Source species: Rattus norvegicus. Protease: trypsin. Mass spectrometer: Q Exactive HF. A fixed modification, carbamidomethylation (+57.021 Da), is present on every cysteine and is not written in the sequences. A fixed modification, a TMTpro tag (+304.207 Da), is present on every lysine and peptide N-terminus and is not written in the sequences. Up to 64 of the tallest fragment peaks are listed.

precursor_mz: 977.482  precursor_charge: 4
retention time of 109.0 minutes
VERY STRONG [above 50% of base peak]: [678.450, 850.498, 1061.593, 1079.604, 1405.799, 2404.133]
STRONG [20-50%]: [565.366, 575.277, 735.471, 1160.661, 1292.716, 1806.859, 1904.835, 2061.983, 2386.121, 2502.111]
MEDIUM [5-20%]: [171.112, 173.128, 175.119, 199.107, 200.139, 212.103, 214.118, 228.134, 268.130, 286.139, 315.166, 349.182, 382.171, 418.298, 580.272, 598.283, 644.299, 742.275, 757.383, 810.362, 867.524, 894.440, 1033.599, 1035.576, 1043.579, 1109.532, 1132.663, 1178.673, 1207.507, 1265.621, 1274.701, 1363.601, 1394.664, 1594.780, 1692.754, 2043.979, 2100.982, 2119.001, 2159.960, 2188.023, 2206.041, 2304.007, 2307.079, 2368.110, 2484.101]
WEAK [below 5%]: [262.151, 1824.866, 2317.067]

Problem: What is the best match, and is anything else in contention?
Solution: LFLGDQTVNLPTSGPGTPDSIEGVSQHLS(ph)PESSR - 0.99

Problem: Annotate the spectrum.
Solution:
1061.593	b7-H2O
1405.799	b10
2404.133	y24-H3PO4
1079.604	b7
850.498	b5
678.450	b3
575.277	y5
1806.859	y17-H3PO4
565.366	b2
2502.111	y24
735.471	b4
1292.716	b9
2061.983	y20-H3PO4
1160.661	b8-H2O
1904.835	y17
1109.532	y10-H3PO4
1265.621	y12-H3PO4
2119.001	y21-H3PO4
418.298	b1
757.383	y7-H3PO4
1394.664	y13-H3PO4
1594.780	y15-H3PO4
894.440	y8-H3PO4
1178.673	b8
644.299	y6-H3PO4
2159.960	y20
2206.041	y22-H3PO4
2484.101	y24-H2O
1207.507	y10
1363.601	y12
349.182	y3
1274.701	b9-H2O
742.275	y6
212.103	int. GPG
1692.754	y15
2307.079	y23-H3PO4
200.139	int. NL-CO
286.139	int. LGD
171.112	int. LG
199.107	int. PT
2304.007	y22
175.119	y1
315.166	int. TVN
228.134	int. NL
214.118	int. VN
262.151	y2

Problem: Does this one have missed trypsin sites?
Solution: No site was missed.

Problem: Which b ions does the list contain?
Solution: b1, b2, b3, b4, b5, b7, b8, b9 and b10.

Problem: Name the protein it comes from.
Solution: Bridge-like lipid transfer protein family member 1 (Bltp1, F1LVK0), residues 4316 to 4349; number of other genes with the same peptide: 1.

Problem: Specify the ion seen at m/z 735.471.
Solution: m/z 735.471 is b4: the first 4 residues (LFLG), charge 1+.